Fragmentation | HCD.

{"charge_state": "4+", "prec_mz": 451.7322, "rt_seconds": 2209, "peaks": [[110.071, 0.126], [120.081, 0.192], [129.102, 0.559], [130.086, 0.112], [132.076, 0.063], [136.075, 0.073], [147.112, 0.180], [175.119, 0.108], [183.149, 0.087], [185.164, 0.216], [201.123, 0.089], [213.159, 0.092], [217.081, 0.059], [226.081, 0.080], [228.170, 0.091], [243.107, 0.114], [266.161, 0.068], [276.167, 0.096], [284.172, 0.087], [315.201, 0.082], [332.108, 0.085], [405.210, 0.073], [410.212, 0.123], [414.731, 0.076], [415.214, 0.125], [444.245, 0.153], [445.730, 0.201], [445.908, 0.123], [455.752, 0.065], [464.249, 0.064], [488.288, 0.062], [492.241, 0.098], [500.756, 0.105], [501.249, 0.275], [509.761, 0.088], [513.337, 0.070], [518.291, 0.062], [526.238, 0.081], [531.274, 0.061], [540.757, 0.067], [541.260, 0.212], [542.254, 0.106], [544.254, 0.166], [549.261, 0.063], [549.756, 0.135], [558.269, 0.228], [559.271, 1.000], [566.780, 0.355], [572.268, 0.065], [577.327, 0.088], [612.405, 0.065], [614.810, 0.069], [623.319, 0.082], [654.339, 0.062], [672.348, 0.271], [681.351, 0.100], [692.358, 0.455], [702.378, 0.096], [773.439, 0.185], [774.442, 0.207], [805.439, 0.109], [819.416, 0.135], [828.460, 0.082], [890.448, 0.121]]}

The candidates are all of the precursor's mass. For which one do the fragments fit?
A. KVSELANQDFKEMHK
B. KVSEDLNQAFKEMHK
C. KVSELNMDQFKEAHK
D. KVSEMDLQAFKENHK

Best fit: B
Matched b and y fragment ions: 12 for A, 16 for B, 6 for C and 6 for D.

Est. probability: 0.99
Fragment matches: y1 = 147.11; y2 = 284.17; y3 = 415.21; y4 = 544.25; y6 = 819.42; y6^2 = 410.21; y7 = 890.45; y7^2 = 445.73; y8^2 = 509.76; y10^2 = 623.32; b2 = 228.17; b3 = 315.20; b4 = 444.25; b5 = 559.27; b6 = 672.35; b10^2 = 566.78; y1-18 = 129.10; y1-17 = 130.09; y2-18 = 266.16; y4-18 = 526.24; y8-18^2 = 500.76; y8-17^2 = 501.25; y10-17^2 = 614.81; b5-18 = 541.26; b6-18 = 654.34; b10-17^2 = 558.27; a5 = 531.27; internal SE = 217.08; internal NQ = 243.11; internal SED = 332.11; internal FKE = 405.21; imm(H) = 110.07; imm(F) = 120.08